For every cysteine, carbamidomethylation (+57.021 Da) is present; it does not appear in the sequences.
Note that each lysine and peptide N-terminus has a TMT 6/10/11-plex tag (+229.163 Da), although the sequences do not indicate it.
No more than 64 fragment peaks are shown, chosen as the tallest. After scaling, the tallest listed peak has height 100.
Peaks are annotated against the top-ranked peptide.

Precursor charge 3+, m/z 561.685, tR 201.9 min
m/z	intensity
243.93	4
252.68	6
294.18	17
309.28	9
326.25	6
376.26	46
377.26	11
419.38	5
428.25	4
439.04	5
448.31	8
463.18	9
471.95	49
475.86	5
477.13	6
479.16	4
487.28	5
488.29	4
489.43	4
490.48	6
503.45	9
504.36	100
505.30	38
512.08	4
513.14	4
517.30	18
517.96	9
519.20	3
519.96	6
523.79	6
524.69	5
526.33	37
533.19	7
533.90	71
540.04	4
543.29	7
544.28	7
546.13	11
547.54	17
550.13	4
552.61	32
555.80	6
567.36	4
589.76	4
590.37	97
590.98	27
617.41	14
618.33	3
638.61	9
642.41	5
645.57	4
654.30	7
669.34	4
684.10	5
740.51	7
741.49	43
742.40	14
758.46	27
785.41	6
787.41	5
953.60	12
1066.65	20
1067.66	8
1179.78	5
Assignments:
504.36  y2
590.37  b9²⁺
533.90  b8²⁺
471.95  y6²⁺
376.26  y1
741.49  b5
505.30  y2 isotope
1066.65  b8
617.41  y3
742.40  b5 isotope
953.60  b7
377.26  y1 isotope
309.28  y3²⁺
1067.66  b8 isotope
252.68  y2²⁺
642.41  b4
1179.78  b9
487.28  y2-NH3
618.33  y3 isotope
Candidates: {"LAVEVPDLIQK": 0.99}
Mods: only the fixed ones | Monoisotopic mass: 1682.0384 Da | Bond coverage: 6 of 10 | Taxon: Rattus norvegicus | Measured neutral mass: 1682.033 Da | Specificity: one end was not made by the enzyme | Residues the ladder does not order: L1-E4, P6-D7

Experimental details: The sample was prepared from Rattus norvegicus. Recorded for this sample: strain: Han Wistar (RjHan:WI); time: 12 weeks on diet; diet: CDAA and CSAA animals mixed in one TMT plex. Proteins were digested with trypsin. Setup: Orbitrap Fusion Lumos, CID. Low-resolution MS/MS; allow 0.5 m/z on fragment masses.